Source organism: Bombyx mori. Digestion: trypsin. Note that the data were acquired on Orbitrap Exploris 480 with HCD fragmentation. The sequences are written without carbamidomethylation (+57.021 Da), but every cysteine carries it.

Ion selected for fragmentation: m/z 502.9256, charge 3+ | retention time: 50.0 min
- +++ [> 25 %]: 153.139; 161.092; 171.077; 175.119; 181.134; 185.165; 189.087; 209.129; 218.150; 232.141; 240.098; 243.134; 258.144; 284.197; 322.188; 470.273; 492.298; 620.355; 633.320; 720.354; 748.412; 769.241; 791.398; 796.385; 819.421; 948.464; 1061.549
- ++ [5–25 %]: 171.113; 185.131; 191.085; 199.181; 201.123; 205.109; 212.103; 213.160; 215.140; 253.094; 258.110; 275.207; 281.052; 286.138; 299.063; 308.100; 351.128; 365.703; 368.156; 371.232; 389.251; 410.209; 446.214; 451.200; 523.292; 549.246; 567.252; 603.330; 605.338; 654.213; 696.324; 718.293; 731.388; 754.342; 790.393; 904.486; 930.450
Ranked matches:
#1 STSGLLEVSEDNKK: almost certain
Elemental formula: C62H107N17O26 | Mass error: -1.6 ppm | Backbone bonds with an ion: 8 of 13 | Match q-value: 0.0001 | Neutral mass: 1505.755 Da | Order not fixed by the main ion series: S1-T2, S3-L5, E10-D11
Peak labels:
275.207,y2
389.251,y3
633.320,y5
720.354,y6
819.421,y7
948.464,y8
1061.549,y9
189.087,b2
930.450,y8-H2O
171.077,b2-H2O
258.110,b3-H2O
161.092,a2
258.144,SGL internal
284.197,GLL internal
371.232,SGLL internal